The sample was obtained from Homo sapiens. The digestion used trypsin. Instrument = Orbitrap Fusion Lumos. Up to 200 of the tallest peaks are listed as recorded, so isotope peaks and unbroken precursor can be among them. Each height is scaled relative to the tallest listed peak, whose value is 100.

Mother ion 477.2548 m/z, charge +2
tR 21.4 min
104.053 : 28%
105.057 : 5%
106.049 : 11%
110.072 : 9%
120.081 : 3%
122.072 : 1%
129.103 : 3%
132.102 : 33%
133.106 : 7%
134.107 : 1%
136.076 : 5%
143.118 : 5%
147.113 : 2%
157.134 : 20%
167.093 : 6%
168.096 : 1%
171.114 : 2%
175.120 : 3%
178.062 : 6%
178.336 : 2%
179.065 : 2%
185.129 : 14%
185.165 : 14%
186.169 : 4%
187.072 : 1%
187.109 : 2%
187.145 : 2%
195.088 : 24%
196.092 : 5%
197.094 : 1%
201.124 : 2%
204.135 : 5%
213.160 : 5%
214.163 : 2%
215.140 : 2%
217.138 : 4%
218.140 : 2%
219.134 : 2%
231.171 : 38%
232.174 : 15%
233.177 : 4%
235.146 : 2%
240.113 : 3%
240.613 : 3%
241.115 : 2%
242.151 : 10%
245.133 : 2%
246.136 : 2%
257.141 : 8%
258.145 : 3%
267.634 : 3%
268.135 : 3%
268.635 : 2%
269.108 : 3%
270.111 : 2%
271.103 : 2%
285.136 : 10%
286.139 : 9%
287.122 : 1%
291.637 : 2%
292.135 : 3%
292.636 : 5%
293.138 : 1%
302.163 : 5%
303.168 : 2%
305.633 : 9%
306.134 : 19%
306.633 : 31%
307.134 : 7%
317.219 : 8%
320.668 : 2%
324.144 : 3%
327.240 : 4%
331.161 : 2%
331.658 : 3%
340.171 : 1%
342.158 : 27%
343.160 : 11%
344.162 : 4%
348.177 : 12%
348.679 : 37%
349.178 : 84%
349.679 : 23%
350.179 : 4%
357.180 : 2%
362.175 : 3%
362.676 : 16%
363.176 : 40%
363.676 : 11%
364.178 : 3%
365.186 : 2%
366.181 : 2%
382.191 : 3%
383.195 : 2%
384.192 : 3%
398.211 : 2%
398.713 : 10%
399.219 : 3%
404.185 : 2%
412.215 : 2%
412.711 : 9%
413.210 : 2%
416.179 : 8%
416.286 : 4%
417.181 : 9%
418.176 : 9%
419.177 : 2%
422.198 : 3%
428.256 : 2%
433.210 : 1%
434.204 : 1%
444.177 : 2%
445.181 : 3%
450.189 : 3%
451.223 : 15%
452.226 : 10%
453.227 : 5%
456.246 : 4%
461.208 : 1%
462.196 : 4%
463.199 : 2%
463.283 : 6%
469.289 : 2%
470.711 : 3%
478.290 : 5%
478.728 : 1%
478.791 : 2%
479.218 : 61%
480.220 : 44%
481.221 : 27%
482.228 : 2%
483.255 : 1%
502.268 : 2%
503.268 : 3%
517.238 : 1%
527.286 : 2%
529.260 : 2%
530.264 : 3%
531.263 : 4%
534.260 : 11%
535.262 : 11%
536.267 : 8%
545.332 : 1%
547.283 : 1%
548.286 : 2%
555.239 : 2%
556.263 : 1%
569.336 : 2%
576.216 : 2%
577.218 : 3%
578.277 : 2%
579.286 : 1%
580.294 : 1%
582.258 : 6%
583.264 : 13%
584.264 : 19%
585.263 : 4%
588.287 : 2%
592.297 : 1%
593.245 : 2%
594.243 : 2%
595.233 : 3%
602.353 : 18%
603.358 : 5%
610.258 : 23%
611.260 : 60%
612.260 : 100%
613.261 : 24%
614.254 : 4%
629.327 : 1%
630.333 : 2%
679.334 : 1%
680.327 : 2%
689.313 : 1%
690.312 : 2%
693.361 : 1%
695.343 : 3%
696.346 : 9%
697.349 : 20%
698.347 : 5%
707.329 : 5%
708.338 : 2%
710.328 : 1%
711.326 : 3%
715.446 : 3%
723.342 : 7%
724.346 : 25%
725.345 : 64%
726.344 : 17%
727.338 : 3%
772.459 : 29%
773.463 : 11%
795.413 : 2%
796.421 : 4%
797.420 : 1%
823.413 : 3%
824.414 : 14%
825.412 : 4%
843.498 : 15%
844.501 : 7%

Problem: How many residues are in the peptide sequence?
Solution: A total of 8 residues.

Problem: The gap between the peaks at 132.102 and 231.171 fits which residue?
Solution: Subtraction gives 99.069, which matches the residue mass of valine (V) (99.068).

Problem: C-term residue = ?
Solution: Leucine or isoleucine (L/I)

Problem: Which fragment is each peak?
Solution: 132.102 = y1, 231.171 = y2, 195.088 = b2, 342.158 = b3, 479.218 = b4, 240.113 = b4++, 610.258 = b5, 305.633 = b5++, 723.342 = b6, 362.175 = b6++, 213.160 = y2-H2O, 324.144 = b3-H2O, 461.208 = b4-H2O, 167.093 = a2, 451.223 = a4, 695.343 = a6, 382.191 = internal-HMI, 416.179 = internal-FHM, 422.198 = internal-HFH, 529.260 = internal-FHMI, 104.053 = Imm-M, 110.072 = Imm-H, 120.081 = Imm-F, 105.057 = Imm-M isotope, 133.106 = y1 isotope, 168.096 = a2 isotope, 196.092 = b2 isotope, 197.094 = b2 2nd isotope, 343.160 = b3 isotope, 344.162 = b3 2nd isotope

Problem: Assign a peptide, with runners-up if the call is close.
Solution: GHFHMIVI
Est. probability: 0.95

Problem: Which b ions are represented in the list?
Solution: b2, b3, b4, b5 and b6.

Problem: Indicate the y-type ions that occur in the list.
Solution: y1 and y2.